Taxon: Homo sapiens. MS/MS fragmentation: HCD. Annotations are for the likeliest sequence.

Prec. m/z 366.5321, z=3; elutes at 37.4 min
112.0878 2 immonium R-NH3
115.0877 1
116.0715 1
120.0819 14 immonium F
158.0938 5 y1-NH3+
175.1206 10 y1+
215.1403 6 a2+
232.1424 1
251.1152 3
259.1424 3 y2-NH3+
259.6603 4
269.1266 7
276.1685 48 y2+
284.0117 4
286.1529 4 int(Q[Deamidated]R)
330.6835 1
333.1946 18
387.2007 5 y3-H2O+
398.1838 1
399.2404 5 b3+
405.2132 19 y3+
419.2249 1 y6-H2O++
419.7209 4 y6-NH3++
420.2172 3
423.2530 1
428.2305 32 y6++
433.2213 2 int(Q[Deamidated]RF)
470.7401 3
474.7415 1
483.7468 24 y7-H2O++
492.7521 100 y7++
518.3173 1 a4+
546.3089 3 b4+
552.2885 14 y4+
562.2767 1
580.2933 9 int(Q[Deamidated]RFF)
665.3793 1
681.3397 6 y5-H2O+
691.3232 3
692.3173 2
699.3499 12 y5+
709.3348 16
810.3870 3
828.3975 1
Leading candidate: LQ[Deamidated]RFFETR
Conf.: 99%
Modified residues: deamidation on Q2
Monoisotopic mass: 1096.5665 Da
Matched intensity: 81%
Bonds covered: 7 of 7
Source protein: Transcription intermediary factor 1-beta (TRIM28, Q13263)
Species: Homo sapiens
Observed mass: 1096.574 Da
Order taken from the database: none